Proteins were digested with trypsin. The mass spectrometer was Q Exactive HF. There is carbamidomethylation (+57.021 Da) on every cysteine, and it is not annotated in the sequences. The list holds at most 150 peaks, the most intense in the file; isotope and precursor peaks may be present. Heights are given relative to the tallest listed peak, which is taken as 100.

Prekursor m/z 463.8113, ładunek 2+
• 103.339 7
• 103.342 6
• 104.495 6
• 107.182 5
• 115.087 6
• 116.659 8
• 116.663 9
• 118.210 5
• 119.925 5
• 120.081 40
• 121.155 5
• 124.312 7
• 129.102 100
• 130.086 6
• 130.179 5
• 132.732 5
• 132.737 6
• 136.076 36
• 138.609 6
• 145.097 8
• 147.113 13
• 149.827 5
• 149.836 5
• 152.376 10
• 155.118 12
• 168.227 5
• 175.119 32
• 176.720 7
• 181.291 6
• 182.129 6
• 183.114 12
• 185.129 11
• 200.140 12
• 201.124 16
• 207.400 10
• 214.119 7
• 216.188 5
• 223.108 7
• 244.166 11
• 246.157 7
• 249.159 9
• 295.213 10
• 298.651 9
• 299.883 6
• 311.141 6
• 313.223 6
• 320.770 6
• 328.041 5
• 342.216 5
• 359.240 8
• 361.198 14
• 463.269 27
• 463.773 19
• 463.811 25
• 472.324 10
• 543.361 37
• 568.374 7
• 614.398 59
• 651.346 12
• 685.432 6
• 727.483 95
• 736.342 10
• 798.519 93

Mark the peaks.
175.119 [y(1)]; 246.157 [y(2)]; 359.240 [y(3)]; 472.324 [y(4)]; 543.361 [y(5)]; 614.398 [y(6)]; 727.483 [y(7)]; 798.519 [y(8)]; 200.140 [b(2)]; 313.223 [b(3)]; 342.216 [y(3)-17]; 182.129 [b(2)-18]; 183.114 [b(2)-17]; 295.213 [b(3)-18]; 463.811 [precursor^2]; 185.129 [int. AL]

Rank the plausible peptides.
KALAAILAR
Confidence in the match: very strong, 99%

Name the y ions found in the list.
y1, y2, y3, y4, y5, y6, y7 and y8.

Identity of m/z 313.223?
The signal at m/z 313.223 is annotated b(3): the first 3 residues (KAL), charge 1+.

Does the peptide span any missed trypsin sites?
Missed after K1; count 1.

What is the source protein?
Protocadherin fat-like protein (M1SUQ8), residues 696 to 704; the same sequence is also encoded elsewhere (other genes: 1).